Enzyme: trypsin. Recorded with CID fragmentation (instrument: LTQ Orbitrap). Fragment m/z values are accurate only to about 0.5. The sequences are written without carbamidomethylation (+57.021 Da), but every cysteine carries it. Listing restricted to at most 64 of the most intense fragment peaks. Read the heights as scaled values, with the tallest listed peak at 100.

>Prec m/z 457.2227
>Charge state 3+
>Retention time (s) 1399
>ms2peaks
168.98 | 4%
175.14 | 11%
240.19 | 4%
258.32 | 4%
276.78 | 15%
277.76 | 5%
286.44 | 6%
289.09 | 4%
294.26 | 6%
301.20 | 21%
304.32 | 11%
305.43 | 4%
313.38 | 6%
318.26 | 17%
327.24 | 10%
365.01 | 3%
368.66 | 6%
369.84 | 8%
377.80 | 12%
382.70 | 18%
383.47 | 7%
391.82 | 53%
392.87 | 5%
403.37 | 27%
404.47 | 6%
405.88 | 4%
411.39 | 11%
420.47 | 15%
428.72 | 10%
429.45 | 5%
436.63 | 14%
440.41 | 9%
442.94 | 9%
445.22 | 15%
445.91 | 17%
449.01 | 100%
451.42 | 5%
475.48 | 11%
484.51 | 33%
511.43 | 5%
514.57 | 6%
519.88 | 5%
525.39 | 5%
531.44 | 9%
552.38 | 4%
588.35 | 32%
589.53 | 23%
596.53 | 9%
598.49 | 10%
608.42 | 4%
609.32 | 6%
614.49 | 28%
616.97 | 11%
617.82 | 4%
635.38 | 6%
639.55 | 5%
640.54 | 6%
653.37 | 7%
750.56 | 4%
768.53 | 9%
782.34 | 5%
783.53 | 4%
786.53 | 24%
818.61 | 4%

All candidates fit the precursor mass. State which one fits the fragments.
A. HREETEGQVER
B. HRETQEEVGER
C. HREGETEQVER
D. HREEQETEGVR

A - HREETEGQVER.

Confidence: 0.99
Peak assignments:
- y1, 175.14
- b4²⁺, 276.78
- b2, 294.26
- y2, 304.32
- b5-H2O²⁺, 318.26
- b5²⁺, 327.24
- b6-H2O²⁺, 382.70
- b6²⁺, 391.82
- y3, 403.37
- y3 M+1, 404.47
- b7-H2O²⁺, 411.39
- b7²⁺, 420.47
- b8-H2O²⁺, 475.48
- b8²⁺, 484.51
- y4, 531.44
- b4, 552.38
- y5, 588.35
- b10²⁺, 598.49
- y10²⁺, 616.97
- b5-H2O, 635.38
- b5, 653.37
- b6, 782.34
- y7, 818.61